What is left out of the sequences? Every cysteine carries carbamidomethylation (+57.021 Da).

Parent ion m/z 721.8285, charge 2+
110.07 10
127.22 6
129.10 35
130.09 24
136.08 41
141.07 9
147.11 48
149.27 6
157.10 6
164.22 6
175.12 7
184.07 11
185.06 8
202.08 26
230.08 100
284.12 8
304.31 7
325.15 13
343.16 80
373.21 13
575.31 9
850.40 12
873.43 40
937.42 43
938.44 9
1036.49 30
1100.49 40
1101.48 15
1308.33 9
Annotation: 129.10 is y1-H2O; 130.09 is y1-NH3; 136.08 is Y immonium; 147.11 is y1; 202.08 is a2; 230.08 is b2; 325.15 is b3-H2O; 343.16 is b3; 575.31 is y5; 850.40 is y7; 873.43 is y8-CH4SO; 937.42 is y8; 1100.49 is y9
Proposed sequence: NDLYSM[+15.9949]QAEEVK, probability 0.99
Molecular formula: C60H95N15O24S
Monoisotopic mass: 1441.6395 Da
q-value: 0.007
From protein: Trigger factor (tig, A0A518YFF3)
Neutral mass: 1441.642 Da
Order not shown by the fragments: N1-D2, M6-Q7, A8-V11

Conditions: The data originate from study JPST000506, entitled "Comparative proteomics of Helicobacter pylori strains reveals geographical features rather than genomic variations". The sample: organism: Helicobacter pylori. Digestion was done with trypsin.